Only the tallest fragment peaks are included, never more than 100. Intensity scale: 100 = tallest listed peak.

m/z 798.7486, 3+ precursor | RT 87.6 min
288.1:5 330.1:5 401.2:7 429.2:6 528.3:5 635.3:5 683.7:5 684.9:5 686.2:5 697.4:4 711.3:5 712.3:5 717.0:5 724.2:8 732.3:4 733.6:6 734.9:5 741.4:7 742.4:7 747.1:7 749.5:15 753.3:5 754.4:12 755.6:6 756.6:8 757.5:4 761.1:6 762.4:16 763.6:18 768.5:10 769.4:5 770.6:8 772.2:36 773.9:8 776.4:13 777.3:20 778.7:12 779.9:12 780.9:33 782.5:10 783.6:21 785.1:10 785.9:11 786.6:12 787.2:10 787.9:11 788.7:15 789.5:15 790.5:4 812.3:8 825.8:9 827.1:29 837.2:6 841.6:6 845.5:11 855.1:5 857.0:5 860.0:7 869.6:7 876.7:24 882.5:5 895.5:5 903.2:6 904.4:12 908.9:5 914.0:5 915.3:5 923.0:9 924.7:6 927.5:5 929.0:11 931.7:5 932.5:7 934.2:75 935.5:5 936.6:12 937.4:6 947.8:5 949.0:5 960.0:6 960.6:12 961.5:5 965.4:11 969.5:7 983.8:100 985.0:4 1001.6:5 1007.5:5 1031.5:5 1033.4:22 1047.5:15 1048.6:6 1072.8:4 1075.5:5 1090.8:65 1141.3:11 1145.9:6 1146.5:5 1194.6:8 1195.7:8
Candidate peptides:
- LTDVVDVSDEAGLDYLLSKDVK 90%
Modified residues: none
Molecular formula: C105H172N24O39
Precursor mass error: +1.1 ppm
Explained intensity: 35%
Bond coverage: 9 of 21
Organism: Mus musculus
Observed mass: 2393.224 Da
Order taken from the database: D9-D14, Y15-K22
Explained peaks: 965.4 (y8), 783.6 (y14 2+), 827.1 (y15 2+), 876.7 (y16 2+), 934.2 (y17 2+), 983.8 (y18 2+), 1033.4 (y19 2+), 1090.8 (y20 2+), 1141.3 (y21 2+), 330.1 (b3), 429.2 (b4), 528.3 (b5), 787.9 (b15-H2O 2+)

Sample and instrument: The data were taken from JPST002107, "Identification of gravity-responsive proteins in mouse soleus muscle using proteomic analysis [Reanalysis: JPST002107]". Organism(s): Mus musculus. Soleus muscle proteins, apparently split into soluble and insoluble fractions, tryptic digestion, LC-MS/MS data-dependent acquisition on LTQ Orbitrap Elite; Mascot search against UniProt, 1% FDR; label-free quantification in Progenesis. Cleaved with trypsin. Fragmentation was carried out by CID, with LTQ Orbitrap Elite as the instrument. Fragment masses are of low resolution, good to about 0.5 m/z.